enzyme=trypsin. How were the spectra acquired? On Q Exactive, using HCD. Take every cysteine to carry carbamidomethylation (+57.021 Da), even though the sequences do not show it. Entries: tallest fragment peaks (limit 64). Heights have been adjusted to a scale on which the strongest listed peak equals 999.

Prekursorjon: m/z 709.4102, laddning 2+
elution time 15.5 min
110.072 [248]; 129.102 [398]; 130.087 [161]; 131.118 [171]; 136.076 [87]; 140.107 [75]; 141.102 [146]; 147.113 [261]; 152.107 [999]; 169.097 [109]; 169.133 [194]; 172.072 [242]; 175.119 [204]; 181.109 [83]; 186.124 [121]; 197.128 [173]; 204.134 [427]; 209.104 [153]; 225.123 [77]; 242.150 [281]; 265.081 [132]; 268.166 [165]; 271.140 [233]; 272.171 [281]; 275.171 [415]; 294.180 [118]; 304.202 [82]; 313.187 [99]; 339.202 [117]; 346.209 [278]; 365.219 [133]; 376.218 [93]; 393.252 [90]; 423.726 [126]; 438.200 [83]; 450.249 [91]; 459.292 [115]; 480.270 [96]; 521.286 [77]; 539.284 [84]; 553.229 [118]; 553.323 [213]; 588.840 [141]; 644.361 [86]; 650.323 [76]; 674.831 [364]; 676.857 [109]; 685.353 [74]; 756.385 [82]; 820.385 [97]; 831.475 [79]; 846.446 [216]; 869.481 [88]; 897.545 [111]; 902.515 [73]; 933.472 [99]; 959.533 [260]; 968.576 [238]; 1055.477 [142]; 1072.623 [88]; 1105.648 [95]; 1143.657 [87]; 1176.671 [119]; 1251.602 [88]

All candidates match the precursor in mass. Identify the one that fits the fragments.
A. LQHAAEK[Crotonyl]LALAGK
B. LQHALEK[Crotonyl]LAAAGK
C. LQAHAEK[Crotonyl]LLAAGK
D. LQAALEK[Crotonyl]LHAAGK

Answer: C

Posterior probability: 0.99
Annotation: 204.134 y2, 275.171 y3, 129.102 y1-18, 242.150 b2, 346.209 y4, 147.113 y1, 959.533 b8, 110.072 imm(H), 968.576 y9, 846.446 b7, 553.323 y10^2, 130.087 y1-17, 209.104 AH internal, 588.840 y11^2, 423.726 b7^2, 186.124 y2-18, 1176.671 y11, 459.292 y5, 897.545 y8, 313.187 b3, 480.270 b8^2, 1105.648 y10, 450.249 b4, 1072.623 b9, 1143.657 b10, 644.361 y12-17^2, 181.109 AH-28 internal, 521.286 b5, 225.123 b2-17, 650.323 b6